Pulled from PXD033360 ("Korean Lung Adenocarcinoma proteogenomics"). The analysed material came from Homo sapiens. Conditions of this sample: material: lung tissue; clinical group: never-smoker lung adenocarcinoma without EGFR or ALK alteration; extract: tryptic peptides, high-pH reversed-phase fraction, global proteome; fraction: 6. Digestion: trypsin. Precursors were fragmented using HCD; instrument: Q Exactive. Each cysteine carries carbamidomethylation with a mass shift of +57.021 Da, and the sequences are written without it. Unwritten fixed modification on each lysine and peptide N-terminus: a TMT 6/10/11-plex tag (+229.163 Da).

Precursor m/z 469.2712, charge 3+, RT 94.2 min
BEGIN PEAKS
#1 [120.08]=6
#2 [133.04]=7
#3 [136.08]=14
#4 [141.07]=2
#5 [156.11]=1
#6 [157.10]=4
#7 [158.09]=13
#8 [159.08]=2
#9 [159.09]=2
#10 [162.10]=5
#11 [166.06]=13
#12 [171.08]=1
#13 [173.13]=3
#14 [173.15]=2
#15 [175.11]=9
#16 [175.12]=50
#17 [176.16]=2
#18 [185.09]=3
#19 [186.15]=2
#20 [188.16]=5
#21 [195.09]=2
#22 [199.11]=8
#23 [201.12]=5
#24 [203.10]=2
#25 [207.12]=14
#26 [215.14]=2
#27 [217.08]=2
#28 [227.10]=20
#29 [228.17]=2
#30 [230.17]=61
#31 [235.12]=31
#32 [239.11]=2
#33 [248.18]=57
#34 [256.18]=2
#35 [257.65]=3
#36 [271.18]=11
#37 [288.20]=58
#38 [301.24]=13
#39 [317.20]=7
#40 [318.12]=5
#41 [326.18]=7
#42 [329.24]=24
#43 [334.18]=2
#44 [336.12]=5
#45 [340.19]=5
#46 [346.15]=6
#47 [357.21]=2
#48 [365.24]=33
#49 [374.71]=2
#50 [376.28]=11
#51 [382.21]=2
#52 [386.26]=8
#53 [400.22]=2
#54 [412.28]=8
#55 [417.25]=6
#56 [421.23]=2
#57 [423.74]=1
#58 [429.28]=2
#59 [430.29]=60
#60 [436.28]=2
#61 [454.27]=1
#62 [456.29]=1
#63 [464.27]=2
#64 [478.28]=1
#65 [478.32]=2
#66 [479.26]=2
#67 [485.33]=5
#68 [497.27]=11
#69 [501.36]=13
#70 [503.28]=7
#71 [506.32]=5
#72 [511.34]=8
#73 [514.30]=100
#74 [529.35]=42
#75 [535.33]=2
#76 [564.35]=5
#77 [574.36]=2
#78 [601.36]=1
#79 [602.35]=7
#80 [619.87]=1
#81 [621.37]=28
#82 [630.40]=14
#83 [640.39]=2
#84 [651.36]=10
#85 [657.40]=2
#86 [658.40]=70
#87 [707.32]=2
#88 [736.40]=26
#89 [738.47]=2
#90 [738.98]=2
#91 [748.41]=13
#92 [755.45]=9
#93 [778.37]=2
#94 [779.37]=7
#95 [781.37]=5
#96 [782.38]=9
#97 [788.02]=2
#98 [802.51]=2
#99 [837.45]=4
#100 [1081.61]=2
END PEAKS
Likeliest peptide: VTVEPHPELR [almost certain, 99%]
Molecular formula: C60[13C]4H105N16[15N]O18; Theoretical neutral mass: 1404.7928 Da; Mass error: -0.7 ppm; Explained intensity: 65%; Backbone bonds with an ion: 9 of 9; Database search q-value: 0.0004; Source protein: Iron-sulfur cluster assembly factor IBA57, mitochondrial (IBA57, Q5T440); Protein positions: 149-158; Taxon: Homo sapiens; Measured neutral mass: 1404.792 Da
Peaks accounted for: y1 175.12, y2 288.20, y3 417.25, y4 514.30, y4 2+ 257.65, y5 651.36, y5 2+ 326.18, y6 748.41, y6 2+ 374.71, b1 329.24, b2 430.29, b3 529.35, b4 658.40, b5 755.45, y1-NH3 158.09, y2-NH3 271.18, y3-NH3 400.22, y4-NH3 497.27, b2-H2O 412.28, b3-H2O 511.34, b4-H2O 640.39, a1 301.24, a3 501.36, a4 630.40, internal-TV-CO 173.13, internal-EP-CO 199.11, internal-TV 201.12, internal-PH-CO 207.12, internal-EP 227.10, internal-PH 235.12, internal-PEL 340.19, whole tag 230.17